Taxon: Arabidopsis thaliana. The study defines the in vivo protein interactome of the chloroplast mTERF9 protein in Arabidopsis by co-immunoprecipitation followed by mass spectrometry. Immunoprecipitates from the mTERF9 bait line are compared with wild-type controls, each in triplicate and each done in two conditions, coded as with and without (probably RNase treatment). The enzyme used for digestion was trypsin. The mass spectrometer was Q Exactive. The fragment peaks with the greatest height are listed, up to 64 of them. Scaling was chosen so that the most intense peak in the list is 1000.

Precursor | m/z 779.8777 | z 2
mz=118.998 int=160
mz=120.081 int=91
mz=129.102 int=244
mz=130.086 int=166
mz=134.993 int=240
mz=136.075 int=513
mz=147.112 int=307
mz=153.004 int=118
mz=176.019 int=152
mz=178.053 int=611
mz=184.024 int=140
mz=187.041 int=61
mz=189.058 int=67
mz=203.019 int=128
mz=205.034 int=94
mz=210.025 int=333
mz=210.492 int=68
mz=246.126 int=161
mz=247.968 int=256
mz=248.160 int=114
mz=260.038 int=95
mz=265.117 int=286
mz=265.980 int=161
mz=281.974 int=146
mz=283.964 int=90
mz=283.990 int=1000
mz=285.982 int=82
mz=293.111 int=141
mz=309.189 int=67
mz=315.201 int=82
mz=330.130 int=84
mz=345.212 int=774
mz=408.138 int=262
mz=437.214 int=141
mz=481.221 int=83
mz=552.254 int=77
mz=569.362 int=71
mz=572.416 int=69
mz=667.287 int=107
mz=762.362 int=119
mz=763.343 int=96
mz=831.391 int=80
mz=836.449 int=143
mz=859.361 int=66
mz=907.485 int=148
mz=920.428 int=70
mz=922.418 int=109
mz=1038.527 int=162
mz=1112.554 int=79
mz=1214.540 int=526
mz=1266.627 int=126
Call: YEDLMAAGIIDPTK with a sodium ion in place of a proton (+21.982 Da) (unlocalised)
Probability correct: 90%
Precursor neutral mass: 1557.741 Da
Assignments: 147.11 y1 +K | 248.16 y2 +T | 345.21 y3 +P | 836.45 y8 | 907.49 y9 +A | 1038.53 y10 +M | 1266.63 y12 +DL | 293.11 b2 +YE | 408.14 b3 +D | 1214.54 b11 | 129.10 y1-H2O | 130.09 y1-NH3 | 265.12 a2 | 136.08 imm. Y